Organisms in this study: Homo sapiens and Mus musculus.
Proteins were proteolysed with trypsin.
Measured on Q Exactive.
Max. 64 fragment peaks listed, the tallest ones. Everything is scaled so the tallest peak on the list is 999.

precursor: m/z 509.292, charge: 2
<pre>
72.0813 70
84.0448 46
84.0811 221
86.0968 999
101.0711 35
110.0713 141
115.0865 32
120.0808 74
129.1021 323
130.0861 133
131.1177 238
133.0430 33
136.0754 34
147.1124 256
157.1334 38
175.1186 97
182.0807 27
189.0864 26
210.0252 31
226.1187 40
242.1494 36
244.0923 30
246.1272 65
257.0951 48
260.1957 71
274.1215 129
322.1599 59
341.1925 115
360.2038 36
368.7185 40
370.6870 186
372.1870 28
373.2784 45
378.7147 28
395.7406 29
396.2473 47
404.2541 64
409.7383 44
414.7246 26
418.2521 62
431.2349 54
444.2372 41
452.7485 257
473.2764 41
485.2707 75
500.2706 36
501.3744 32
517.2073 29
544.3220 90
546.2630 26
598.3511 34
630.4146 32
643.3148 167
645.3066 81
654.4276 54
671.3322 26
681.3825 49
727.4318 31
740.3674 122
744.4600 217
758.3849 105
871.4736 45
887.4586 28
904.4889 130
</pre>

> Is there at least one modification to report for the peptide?
Yes, list carbamidomethylation on C2.

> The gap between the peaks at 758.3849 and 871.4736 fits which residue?
The gap equals 113.0887 and corresponds to leucine or isoleucine (L/I), which has a residue mass of 113.0841.

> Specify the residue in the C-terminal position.
Lysine, K.

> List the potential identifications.
* LC[+57.0215]NEKLLK: 0.99

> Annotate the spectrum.
immonium E-H2O 84.0448
immonium K-NH3 84.0811
immonium L/I 86.0968
y1-H2O 129.1021
y1-NH3 130.0861
immonium C(cam) 133.0430
y1 147.1124
internal NE 244.0923
a2 246.1272
y2 260.1957
b2 274.1215
b6-H2O++ 370.6870
internal NEK 372.1870
y3 373.2784
y7-NH3++ 444.2372
y7++ 452.7485
internal NEKL 485.2707
y4 501.3744
b4 517.2073
y5 630.4146
b5 645.3066
y6-NH3 727.4318
b6-H2O 740.3674
y6 744.4600
b6 758.3849
b7 871.4736
y7-NH3 887.4586
y7 904.4889

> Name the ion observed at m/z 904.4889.
m/z 904.4889 is labelled y7, which refers to the last 7 residues (CNEKLLK), charge 1+.

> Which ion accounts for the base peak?
Assignment for m/z 86.0968: immonium L/I, i.e. the immonium ion of leucine or isoleucine.

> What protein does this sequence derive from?
RNA-binding protein RO60 (RO60, P10155, Homo sapiens), residues 308 to 315.